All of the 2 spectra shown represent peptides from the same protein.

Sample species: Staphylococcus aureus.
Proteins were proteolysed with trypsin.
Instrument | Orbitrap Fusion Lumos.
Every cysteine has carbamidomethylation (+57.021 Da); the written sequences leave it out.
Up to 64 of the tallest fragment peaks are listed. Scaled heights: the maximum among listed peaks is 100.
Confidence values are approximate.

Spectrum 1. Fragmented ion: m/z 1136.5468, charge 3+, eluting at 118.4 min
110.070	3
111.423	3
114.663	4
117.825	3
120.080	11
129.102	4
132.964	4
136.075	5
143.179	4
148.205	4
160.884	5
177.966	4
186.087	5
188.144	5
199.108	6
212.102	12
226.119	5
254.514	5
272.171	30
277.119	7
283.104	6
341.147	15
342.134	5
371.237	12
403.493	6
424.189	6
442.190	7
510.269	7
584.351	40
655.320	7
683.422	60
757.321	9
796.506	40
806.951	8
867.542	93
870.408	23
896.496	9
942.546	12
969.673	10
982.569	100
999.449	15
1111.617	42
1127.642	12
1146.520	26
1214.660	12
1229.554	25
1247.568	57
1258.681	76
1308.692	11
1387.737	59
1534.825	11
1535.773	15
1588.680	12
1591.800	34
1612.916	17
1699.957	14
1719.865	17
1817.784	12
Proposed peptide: GQYGDVHIEFTPNETGAGFEFEN(deam)AIVGGVVPR (prob. 0.99)
Identified fragments: 272.171: y2+ | 371.237: y3+ | 584.351: y6+ | 683.422: y7+ | 796.506: y8+ | 867.542: y9+ | 982.569: y10+ | 1111.617: y11+ | 1258.681: y12+ | 1387.737: y13+ | 1591.800: y15+ | 1719.865: y17+ | 186.087: b2+ | 757.321: b7+ | 870.408: b8+ | 999.449: b9+ | 1146.520: b10+ | 1247.568: b11+ | 1229.554: b11-H2O+ | 199.108: TP internal | 212.102: PN internal | 277.119: EF internal | 341.147: PNE internal | 424.189: FEF internal | 442.190: TPNE internal | 110.070: Imm-H | 120.080: Imm-F | 136.075: Imm-Y

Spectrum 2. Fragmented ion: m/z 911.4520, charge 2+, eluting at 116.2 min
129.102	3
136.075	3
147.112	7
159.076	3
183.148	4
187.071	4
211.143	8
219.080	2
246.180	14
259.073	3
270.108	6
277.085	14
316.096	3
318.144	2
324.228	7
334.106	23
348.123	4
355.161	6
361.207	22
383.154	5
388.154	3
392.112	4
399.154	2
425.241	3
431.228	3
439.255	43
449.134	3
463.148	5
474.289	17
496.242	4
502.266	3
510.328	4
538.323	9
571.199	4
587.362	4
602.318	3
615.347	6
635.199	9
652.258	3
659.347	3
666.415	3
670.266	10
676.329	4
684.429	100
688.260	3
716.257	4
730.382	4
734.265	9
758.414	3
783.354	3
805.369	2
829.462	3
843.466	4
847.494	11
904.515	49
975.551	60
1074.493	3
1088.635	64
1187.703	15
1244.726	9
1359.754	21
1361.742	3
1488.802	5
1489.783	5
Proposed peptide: DAM(ox)EN(deam)GVLAGYPLIDVK (prob. 0.99)
Identified fragments: 147.112: y1+ | 246.180: y2+ | 361.207: y3+ | 474.289: y4+ | 684.429: y6+ | 847.494: y7+ | 904.515: y8+ | 975.551: y9+ | 1088.635: y10+ | 1187.703: y11+ | 1244.726: y12+ | 1359.754: y13+ | 1488.802: y14+ | 187.071: b2+ | 334.106: b3+ | 463.148: b4+ | 635.199: b6+ | 734.265: b7+ | 129.102: y1-H2O+ | 666.415: y6-H2O+ | 270.108: b3-CH4SO+ | 316.096: b3-H2O+ | 571.199: b6-CH4SO+ | 670.266: b7-CH4SO+ | 716.257: b7-H2O+ | 783.354: b8-CH4SO+ | 159.076: a2+ | 183.148: PL-CO internal | 211.143: PL internal | 219.080: AM(ox) internal | 259.073: M(ox)E-H2O internal | 277.085: M(ox)E internal | 318.144: GYP internal | 324.228: PLI internal | 348.123: AM(ox)E internal | 392.112: M(ox)EN(deam) internal | 431.228: GYPL internal | 439.255: PLID internal | 449.134: M(ox)EN(deam)G internal | 538.323: PLIDV internal | 136.075: Imm-Y

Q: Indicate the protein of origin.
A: Elongation factor G (fusA, P68790).

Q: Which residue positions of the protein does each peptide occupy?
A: GQYGDVHIEFTPNETGAGFEFENAIVGGVVPR (504-535), DAMENGVLAGYPLIDVK (547-563).

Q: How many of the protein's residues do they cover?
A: 49 of the 693 residues, or 7%.